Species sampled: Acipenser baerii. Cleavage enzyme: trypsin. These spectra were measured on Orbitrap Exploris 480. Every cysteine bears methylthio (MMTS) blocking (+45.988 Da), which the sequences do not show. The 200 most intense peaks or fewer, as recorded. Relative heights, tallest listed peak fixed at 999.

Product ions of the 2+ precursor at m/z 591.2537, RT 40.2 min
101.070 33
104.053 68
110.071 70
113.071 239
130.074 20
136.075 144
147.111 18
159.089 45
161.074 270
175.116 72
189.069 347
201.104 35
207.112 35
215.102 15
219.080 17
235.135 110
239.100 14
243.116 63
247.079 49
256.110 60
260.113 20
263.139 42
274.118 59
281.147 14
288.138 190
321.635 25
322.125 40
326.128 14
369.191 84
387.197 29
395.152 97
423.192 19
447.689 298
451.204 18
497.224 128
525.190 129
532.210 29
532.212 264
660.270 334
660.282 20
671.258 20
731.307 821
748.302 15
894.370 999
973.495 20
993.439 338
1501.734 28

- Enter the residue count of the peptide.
  Peptide length = 10 residues.

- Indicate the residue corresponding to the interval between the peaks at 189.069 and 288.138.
  The separation is 99.069, consistent with valine (V) at residue mass 99.068.

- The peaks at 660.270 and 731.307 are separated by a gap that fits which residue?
  Here the gap is 71.037, a match for alanine (A) with its residue mass of 71.037.

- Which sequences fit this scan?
  GMVYAQHCAR (prob. 99%)

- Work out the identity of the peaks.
  imm Q: 101.070
imm M: 104.053
imm H: 110.071
imm Y: 136.075
a2: 161.074
y1: 175.116
b2: 189.069
VY internal: 263.139
b3: 288.138
y5-NH3++: 322.125
y3: 395.152
y7++: 447.689
b4: 451.204
y8++: 497.224
y4: 532.212
y5: 660.270
y6: 731.307
y7: 894.370
y8: 993.439

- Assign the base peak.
  For m/z 894.370, the assignment is y7: the last 7 residues (YAQHCAR), charge 1+.

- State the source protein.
  Vitellogenin (EOD39_12989, A0A662YPP2, Acipenser ruthenus), residues 193 to 202.